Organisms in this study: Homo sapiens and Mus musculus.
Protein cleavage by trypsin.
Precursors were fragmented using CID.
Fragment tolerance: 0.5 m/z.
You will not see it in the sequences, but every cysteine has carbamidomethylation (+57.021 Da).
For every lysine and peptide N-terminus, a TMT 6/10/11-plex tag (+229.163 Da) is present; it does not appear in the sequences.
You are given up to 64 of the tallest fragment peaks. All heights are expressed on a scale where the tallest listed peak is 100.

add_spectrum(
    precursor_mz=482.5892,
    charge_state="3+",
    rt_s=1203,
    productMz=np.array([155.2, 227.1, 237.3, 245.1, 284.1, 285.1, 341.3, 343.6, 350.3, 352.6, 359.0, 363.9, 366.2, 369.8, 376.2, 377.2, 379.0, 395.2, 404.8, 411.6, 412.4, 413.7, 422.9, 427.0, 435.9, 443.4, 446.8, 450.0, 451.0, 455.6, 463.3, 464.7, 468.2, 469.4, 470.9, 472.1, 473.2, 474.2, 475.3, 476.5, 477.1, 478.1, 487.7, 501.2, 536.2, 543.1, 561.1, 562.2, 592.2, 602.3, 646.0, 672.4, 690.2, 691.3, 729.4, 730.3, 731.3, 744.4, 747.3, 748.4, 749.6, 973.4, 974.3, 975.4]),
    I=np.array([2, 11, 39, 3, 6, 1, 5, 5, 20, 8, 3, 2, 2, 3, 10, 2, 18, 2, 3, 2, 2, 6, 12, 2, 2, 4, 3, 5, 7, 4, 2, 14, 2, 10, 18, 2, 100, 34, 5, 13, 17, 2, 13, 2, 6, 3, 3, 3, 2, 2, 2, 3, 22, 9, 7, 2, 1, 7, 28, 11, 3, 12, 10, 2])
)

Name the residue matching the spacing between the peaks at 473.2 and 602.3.
gap=129.1; residue=glutamate (E); residue mass=129.0

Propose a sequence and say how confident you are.
EDSEGPEPK
P(correct): 99%

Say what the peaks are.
{"473.2": "y2", "237.3": "y2^2+", "747.3": "b5", "690.2": "b4", "350.3": "y4^2+", "379.0": "y5^2+", "476.5": "p-H2O^3+", "973.4": "b7", "422.9": "b6^2+", "748.4": "b5 iso1", "376.2": "y1", "691.3": "b4 iso1", "729.4": "b5-H2O", "413.7": "b6-H2O^2+", "443.4": "y6^2+", "561.1": "b3", "543.1": "b3-H2O", "730.3": "b5-H2O iso1", "602.3": "y3", "377.2": "y1 iso1"}

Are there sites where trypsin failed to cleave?
No.

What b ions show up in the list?
b3, b4, b5, b6 and b7.